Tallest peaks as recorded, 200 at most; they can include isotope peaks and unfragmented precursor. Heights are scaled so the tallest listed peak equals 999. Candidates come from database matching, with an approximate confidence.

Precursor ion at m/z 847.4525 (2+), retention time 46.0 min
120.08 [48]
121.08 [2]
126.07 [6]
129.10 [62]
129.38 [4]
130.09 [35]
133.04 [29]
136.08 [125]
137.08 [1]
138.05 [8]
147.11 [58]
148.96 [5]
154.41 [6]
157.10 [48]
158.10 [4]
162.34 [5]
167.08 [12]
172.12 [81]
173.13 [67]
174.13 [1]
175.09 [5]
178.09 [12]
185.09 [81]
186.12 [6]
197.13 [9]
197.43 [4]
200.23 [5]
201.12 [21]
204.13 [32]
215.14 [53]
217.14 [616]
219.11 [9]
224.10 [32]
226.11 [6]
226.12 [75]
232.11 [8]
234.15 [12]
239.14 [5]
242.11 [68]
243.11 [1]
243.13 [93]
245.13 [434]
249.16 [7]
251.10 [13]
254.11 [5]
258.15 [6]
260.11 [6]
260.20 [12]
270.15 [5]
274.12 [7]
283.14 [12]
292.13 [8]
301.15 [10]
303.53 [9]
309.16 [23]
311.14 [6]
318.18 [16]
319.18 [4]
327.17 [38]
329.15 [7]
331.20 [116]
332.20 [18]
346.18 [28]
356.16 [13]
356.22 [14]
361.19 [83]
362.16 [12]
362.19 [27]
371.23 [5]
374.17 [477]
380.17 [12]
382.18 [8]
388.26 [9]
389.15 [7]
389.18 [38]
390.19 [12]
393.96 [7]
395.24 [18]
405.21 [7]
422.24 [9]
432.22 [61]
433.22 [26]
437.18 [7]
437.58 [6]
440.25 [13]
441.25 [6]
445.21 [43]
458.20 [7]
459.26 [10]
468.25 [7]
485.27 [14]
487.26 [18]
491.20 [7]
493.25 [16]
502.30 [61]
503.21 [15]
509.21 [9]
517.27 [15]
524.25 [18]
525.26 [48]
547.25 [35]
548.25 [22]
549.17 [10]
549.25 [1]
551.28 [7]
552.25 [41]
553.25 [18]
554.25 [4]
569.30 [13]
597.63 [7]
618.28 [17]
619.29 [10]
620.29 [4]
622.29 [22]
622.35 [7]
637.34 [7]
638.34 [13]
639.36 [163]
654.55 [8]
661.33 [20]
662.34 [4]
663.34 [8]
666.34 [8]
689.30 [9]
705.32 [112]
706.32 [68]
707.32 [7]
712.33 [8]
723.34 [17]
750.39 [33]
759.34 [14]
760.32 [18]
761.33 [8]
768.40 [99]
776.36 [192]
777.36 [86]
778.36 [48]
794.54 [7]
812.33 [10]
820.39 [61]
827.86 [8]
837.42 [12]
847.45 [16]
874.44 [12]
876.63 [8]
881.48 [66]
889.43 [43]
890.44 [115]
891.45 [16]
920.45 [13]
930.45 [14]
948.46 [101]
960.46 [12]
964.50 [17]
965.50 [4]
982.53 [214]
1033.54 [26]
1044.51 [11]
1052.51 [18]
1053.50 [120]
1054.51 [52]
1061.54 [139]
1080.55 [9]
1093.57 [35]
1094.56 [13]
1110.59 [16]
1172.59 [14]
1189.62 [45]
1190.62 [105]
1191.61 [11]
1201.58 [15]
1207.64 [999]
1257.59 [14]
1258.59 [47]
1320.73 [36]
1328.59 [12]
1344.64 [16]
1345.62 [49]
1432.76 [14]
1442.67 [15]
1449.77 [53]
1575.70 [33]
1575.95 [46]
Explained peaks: 147.11 y1, 260.20 y2, 388.26 y3, 502.30 y4, 639.36 y5, 768.40 y6, 881.48 y7, 982.53 y8, 1110.59 y9, 1207.64 y10, 1320.73 y11, 1449.77 y12, 245.13 b2, 374.17 b3, 487.26 b4, 129.10 y1-H2O, 130.09 y1-NH3, 371.23 y3-NH3, 485.27 y4-NH3, 750.39 y6-H2O, 1093.57 y9-NH3, 1189.62 y10-H2O, 1190.62 y10-NH3, 1432.76 y12-NH3, 356.16 b3-H2O, 217.14 a2, 346.18 a3, 459.26 a4, 847.45 parent²⁺, 197.13 TI-H2O internal, 215.14 TI internal, 226.12 PQ internal, 243.11 NQ internal, 243.13 IE internal, 309.16 PQT-H2O internal, 327.17 PQT internal, 356.22 IEL internal, 380.17 HNQ internal, 440.25 LPQT internal, 468.25 ELPQ internal, 493.25 HNQL internal, 509.21 EHNQ internal, 569.30 PQTIE internal, 441.25 LPQT internal M+1, 1191.61 y10-NH3 M+1
Proposed sequence: MIELPQTIEHNQLK (confident, 99%)
Modifications: none | Molecular formula: C74H124N20O23S | Explained intensity: 55% | Bonds covered: 12 of 13 | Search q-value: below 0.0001 | Neutral mass: 1692.890 Da
Probably co-isolated: YSPSGFYIASADNNGK, 2+, precursor 845.89. Ions: 204.13 y2, 251.10 b2, 318.18 y3, 432.22 y4, 547.25 y5, 618.28 y6, 705.32 y7, 776.36 y8, 889.43 y9, 1052.51 y10

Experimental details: This sample is of Schistosoma mansoni origin. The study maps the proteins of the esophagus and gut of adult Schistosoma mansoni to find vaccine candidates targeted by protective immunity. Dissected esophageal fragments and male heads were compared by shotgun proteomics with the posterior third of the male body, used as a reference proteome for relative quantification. The digesting enzyme was trypsin.